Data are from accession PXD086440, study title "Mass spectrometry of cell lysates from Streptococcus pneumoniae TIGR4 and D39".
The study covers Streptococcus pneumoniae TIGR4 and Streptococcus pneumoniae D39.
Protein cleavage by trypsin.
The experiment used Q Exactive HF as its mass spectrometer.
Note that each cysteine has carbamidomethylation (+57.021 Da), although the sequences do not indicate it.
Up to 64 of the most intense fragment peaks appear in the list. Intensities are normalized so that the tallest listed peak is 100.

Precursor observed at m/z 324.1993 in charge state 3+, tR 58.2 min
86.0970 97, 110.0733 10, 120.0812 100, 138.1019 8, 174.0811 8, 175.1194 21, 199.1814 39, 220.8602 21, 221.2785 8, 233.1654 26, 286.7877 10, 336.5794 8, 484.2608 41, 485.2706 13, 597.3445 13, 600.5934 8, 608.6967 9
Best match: FILITAHR
Estimated probability: 90%
Modified residues: none
Theoretical neutral mass: 969.5760 Da
Error: +0.1 ppm
Backbone bonds with an ion: 3 of 7
Protein's organism: Streptococcus pneumoniae
Precursor neutral mass: 969.576 Da
Order taken from the database: F1-L3, T5-H7
Peak assignments: 86.0970 imm. L/I | 110.0733 imm. H | 120.0812 imm. F | 175.1194 y1 | 233.1654 a2 | 484.2608 y4 | 597.3445 y5